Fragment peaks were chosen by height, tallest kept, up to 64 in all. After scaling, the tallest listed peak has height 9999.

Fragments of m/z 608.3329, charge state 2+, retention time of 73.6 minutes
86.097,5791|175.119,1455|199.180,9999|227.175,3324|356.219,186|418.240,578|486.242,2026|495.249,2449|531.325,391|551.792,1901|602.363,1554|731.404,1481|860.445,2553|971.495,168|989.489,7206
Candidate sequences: {"LIEEEALKDR": "confident"}
Modifications: none
Chemical formula: C52H90N14O19
Theoretical neutral mass: 1214.6507 Da
Error: +0.5 ppm
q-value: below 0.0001
From protein: Ribonuclease E (rne, Q88LM4)
Location: 423-432
Protein's organism: Pseudomonas putida
Precursor neutral mass: 1214.651 Da
Fragment matches: 86.097 -> imm. L/I; 175.119 -> y1; 199.180 -> a2; 227.175 -> b2; 356.219 -> b3; 418.240 -> y3; 486.242 -> y8-H2O^2+; 495.249 -> y8^2+; 531.325 -> y4; 551.792 -> y9^2+; 602.363 -> y5; 731.404 -> y6; 860.445 -> y7; 989.489 -> y8

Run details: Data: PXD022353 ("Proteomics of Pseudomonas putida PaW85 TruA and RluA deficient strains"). In terms of species, the sample is from Pseudomonas putida KT2440. Sample details: strain: PaW85 (KT2440 isogenic); material: whole cells; genotype: wild type; medium: M9 glucose + casamino acids; time: mid-log phase. The proteins underwent trypsin digestion. Instrument: LTQ Orbitrap XL.